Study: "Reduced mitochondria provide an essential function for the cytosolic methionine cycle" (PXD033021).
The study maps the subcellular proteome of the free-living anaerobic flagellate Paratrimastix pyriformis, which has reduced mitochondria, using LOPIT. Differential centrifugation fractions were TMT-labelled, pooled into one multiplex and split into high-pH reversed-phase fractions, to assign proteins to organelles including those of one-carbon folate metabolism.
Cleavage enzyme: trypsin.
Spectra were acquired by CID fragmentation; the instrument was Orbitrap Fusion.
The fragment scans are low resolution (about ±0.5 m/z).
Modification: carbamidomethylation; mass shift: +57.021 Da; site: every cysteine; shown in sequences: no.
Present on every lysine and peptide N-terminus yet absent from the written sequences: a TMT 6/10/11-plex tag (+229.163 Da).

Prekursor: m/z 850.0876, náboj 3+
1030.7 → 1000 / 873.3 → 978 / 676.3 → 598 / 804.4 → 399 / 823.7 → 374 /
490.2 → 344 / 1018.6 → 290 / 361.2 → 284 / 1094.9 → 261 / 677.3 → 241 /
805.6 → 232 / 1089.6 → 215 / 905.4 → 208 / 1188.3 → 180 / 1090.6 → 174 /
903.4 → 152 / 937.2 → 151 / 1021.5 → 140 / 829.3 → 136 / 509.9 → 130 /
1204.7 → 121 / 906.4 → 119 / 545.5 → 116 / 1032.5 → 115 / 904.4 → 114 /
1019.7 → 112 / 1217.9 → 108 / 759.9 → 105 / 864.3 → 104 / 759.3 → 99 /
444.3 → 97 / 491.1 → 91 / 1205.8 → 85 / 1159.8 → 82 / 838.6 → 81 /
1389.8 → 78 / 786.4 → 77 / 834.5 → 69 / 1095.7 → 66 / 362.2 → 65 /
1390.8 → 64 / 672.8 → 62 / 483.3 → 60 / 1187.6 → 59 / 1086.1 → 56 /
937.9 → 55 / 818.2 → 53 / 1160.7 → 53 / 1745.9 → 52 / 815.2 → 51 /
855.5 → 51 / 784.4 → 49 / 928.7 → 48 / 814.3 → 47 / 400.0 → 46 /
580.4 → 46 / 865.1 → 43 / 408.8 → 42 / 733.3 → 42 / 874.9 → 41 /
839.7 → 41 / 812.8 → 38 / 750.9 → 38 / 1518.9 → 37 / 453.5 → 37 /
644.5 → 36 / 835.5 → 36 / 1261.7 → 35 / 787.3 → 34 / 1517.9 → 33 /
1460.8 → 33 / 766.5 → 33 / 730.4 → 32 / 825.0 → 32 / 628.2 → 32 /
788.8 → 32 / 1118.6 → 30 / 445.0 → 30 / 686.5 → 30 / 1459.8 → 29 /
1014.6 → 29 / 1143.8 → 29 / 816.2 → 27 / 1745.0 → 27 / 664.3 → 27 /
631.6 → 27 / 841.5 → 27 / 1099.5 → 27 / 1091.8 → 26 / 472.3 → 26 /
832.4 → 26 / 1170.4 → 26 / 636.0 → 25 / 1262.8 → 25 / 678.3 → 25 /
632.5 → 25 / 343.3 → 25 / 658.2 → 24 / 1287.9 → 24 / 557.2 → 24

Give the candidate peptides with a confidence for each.
ICETTALADGQQQVQWEWR (firm, 99%)

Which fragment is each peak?
b1 = 343.3 | y2 = 361.2 | y2 iso1 = 362.2 | y3-H2O = 472.3 | y3 = 490.2 | y3 iso1 = 491.1 | b7²⁺ = 509.9 | b8²⁺ = 545.5 | y9²⁺ = 644.5 | y10²⁺ = 672.8 | y4 = 676.3 | y4 iso1 = 677.3 | y11²⁺ = 730.4 | b4 = 733.3 | b12²⁺ = 759.3 | y5-H2O = 786.4 | y5-H2O iso1 = 787.3 | y5 = 804.4 | y5 iso1 = 805.6 | b13²⁺ = 823.7 | b5 = 834.5 | b5 iso1 = 835.5 | b14-H2O²⁺ = 864.3 | b14²⁺ = 873.3 | y6 = 903.4 | b6 = 905.4 | b6 iso1 = 906.4 | b15²⁺ = 937.2 | b7 = 1018.6 | b7 iso1 = 1019.7 | b16-H2O²⁺ or b16-NH3²⁺ = 1021.5 | b8 = 1089.6 | b8 iso1 = 1090.6 | y8 = 1159.8 | y8 iso1 = 1160.7 | b9 = 1204.7 | b9 iso1 = 1205.8 | b10 = 1261.7 | b10 iso1 = 1262.8 | b11 = 1389.8 | b11 iso1 = 1390.8 | y11 = 1459.8 | y11 iso1 = 1460.8 | b12 = 1517.9 | b12 iso1 = 1518.9 | b14 = 1745.0

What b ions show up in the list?
b1, b4, b5, b6, b7, b8, b9, b10, b11, b12, b13, b14 and b15.